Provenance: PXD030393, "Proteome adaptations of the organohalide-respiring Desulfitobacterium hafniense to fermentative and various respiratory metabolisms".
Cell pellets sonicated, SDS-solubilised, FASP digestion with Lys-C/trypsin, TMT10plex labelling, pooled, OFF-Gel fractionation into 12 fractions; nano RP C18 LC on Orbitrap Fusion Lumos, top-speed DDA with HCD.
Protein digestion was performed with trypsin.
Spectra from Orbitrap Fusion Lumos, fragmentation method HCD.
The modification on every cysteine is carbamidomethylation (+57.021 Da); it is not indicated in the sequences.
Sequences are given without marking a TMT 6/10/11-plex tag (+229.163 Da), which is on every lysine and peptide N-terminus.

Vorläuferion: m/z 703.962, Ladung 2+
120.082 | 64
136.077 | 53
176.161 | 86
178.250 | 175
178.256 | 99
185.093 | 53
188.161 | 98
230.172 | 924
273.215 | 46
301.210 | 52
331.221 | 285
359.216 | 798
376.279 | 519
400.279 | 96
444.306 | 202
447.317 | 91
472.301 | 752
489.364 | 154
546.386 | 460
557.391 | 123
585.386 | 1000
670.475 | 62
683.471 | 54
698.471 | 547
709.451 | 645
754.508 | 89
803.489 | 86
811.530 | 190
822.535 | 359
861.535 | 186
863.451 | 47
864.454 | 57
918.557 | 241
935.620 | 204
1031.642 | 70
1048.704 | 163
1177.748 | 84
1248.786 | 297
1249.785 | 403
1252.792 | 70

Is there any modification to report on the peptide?
No, none to report.

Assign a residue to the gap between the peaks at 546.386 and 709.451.
The difference is 163.065, which corresponds to tyrosine (Y), residue mass 163.063.

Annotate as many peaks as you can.
y(1)+ 376.279 | y(2)+ 489.364 | y(3)+ 546.386 | y(4)+ 709.451 | y(5)+ 822.535 | y(6)+ 935.620 | y(7)+ 1048.704 | b(1)+ 359.216 | b(2)+ 472.301 | b(3)+ 585.386 | b(4)+ 698.471 | b(5)+ 861.535 | b(6)+ 918.557 | b(7)+ 1031.642 | a(1)+ 331.221 | a(2)+ 444.306 | a(3)+ 557.391 | a(4)+ 670.475 | imm(Y) 136.077 | tag ion 230.172

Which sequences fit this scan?
ELLIYGLK 99%

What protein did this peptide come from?
Hydroxylamine reductase (hcp, B8FWP2), residues 147 to 154.

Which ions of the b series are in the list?
b1, b2, b3, b4, b5, b6 and b7.

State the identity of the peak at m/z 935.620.
The ion observed at m/z 935.620 is y(6)+. It represents the last 6 residues (LIYGLK), charge 1+.